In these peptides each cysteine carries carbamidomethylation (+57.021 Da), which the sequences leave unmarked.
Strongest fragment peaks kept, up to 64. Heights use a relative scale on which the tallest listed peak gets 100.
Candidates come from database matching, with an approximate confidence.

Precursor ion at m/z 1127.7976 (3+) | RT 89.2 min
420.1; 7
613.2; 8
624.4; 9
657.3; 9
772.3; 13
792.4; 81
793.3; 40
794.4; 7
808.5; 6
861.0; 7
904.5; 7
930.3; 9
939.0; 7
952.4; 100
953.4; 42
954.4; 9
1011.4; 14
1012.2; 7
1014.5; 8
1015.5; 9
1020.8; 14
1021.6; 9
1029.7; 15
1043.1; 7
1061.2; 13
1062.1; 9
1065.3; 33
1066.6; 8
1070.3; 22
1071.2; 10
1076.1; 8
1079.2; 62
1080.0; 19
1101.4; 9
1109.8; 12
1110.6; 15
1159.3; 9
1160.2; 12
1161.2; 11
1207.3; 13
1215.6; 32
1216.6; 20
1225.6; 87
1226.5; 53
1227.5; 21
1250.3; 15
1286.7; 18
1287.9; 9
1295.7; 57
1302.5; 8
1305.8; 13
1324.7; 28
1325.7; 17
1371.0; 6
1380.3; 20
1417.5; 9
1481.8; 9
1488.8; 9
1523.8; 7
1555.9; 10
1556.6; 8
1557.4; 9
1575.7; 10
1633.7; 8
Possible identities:
- DRPCQN(+0.98)GGQCQDSESSSYVCICPAGFTGSR | 0.90
Modified residues: deamidation on N6
Elemental formula: C133H205N43O53S4
Precursor error: +4.7 ppm
Matched intensity: 68%
Cleavages seen: 15 of 29
Fragment annotation:
420.1 → y4
613.2 → y11^2
624.4 → y6
657.3 → b5
772.3 → b6
792.4 → y8
793.3 → y8 iso1
861.0 → b15^2
904.5 → b16^2
939.0 → b17-18^2
952.4 → y9
953.4 → y9 iso1
1014.5 → b9
1029.7 → b18^2
1065.3 → y10
1079.2 → b19^2
1159.3 → b20^2
1215.6 → b21^2
1225.6 → y11
1226.5 → y11 iso1
1286.7 → b22-18^2
1295.7 → b22^2
1302.5 → b11
1305.8 → y24^2
1324.7 → y12
1325.7 → y12 iso1
1417.5 → b12
1481.8 → b26^2
1555.9 → y28^2
1556.6 → y14-18

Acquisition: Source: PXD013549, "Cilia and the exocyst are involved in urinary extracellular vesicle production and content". The sample was taken from Canis lupus familiaris. Protein cleavage by trypsin. Analysis was carried out on LTQ Orbitrap Elite. The fragment scans are low resolution (about ±0.5 m/z).